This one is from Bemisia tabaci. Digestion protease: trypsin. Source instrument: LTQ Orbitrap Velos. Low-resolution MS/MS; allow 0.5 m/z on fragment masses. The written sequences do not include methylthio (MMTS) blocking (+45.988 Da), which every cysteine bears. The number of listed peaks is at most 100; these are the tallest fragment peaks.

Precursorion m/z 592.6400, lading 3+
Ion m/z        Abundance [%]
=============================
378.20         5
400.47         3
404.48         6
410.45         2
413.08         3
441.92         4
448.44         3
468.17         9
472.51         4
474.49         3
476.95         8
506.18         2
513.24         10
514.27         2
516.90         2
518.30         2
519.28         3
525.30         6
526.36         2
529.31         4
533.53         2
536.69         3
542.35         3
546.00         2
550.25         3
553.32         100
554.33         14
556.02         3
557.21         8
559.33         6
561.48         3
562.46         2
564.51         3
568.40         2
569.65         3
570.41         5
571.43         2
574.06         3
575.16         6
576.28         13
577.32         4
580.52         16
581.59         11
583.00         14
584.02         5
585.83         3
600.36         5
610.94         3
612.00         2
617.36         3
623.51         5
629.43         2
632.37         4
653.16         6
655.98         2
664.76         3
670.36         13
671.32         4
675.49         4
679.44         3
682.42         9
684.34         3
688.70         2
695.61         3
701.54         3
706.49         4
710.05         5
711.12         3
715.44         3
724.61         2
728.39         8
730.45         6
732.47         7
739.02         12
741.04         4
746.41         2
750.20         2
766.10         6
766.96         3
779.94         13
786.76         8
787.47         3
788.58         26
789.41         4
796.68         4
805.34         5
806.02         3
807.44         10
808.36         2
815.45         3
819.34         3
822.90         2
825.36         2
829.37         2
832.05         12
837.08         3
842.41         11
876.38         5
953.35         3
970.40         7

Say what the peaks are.
519.28 [y5], 576.28 [y6], 732.47 [y8], 819.34 [y9], 876.38 [y10], 513.24 [b5], 600.36 [b6], 728.39 [b8], 829.37 [b9], 779.94 [y18-H2O++], 514.27 [b5 isotope], 577.32 [y6 isotope]

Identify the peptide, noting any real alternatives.
- AQEAISGATAGSGVGAMLGK - high, 90%

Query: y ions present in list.
y5, y6, y8, y9 and y10.